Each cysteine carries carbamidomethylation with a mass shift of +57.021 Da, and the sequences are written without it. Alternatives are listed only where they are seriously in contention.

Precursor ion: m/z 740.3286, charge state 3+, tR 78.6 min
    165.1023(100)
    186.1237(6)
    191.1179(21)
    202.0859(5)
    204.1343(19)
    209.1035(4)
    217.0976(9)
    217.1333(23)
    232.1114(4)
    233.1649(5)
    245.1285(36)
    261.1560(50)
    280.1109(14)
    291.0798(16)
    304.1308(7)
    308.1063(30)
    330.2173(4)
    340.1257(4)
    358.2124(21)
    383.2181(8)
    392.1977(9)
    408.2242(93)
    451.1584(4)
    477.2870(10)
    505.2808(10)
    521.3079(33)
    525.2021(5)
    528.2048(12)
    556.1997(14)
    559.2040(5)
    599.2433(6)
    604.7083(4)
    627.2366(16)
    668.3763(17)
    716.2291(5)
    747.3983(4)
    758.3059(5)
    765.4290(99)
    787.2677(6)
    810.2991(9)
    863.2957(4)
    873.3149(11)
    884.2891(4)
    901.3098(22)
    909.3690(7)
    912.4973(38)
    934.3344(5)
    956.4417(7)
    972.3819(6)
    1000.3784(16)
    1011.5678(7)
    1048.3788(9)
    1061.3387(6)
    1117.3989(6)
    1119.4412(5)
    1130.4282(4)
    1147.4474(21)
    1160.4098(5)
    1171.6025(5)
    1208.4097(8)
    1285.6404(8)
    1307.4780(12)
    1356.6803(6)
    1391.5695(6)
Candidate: FCSESDHANCVFPFIFGGK
Chance of being right: 0.99
PTMs: only the fixed ones
Calculated monoisotopic mass: 2217.9612 Da
Precursor mass error: +1.2 ppm
Intensity explained: 60%
Bonds covered: 12 of 18
Measured neutral mass: 2217.964 Da
Stretches of unproven order: F1-C2, S3-H7, G18-K19
Fragment ions:
    165.1023(100) none
    186.1237(6) y2-H2O+
    191.1179(21) none
    202.0859(5) none
    204.1343(19) y2+
    209.1035(4) int HA
    217.0976(9) none
    217.1333(23) int FP-CO
    232.1114(4) none
    233.1649(5) none
    245.1285(36) int FP
    261.1560(50) y3+
    280.1109(14) a2+
    291.0798(16) none
    304.1308(7) none
    308.1063(30) b2+
    330.2173(4) none
    340.1257(4) int SDH
    358.2124(21) int PFI
    383.2181(8) y7++
    392.1977(9) int FPF
    408.2242(93) y4+
    451.1584(4) none
    477.2870(10) none
    505.2808(10) int FPFI
    521.3079(33) y5+
    525.2021(5) none
    528.2048(12) none
    556.1997(14) none
    559.2040(5) none
    599.2433(6) none
    604.7083(4) b10++
    627.2366(16) none
    668.3763(17) y6+
    716.2291(5) none
    747.3983(4) none
    758.3059(5) none
    765.4290(99) y7+
    787.2677(6) none
    810.2991(9) none
    863.2957(4) b7+
    873.3149(11) none
    884.2891(4) none
    901.3098(22) none
    909.3690(7) none
    912.4973(38) y8+
    934.3344(5) b8+
    956.4417(7) y17++
    972.3819(6) none
    1000.3784(16) none
    1011.5678(7) y9+
    1048.3788(9) b9+
    1061.3387(6) none
    1117.3989(6) none
    1119.4412(5) none
    1130.4282(4) none
    1147.4474(21) none
    1160.4098(5) none
    1171.6025(5) y10+
    1208.4097(8) b10+
    1285.6404(8) y11+
    1307.4780(12) b11+
    1356.6803(6) y12+
    1391.5695(6) none

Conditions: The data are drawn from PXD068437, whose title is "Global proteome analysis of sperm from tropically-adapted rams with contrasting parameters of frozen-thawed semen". Taxon: Ovis aries. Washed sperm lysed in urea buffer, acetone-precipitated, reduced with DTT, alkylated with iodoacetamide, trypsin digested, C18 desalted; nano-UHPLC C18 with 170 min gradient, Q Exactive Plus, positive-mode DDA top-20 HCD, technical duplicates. Sample conditions: strain: hair sheep. Cleaved with trypsin. The instrument used was Q Exactive Plus.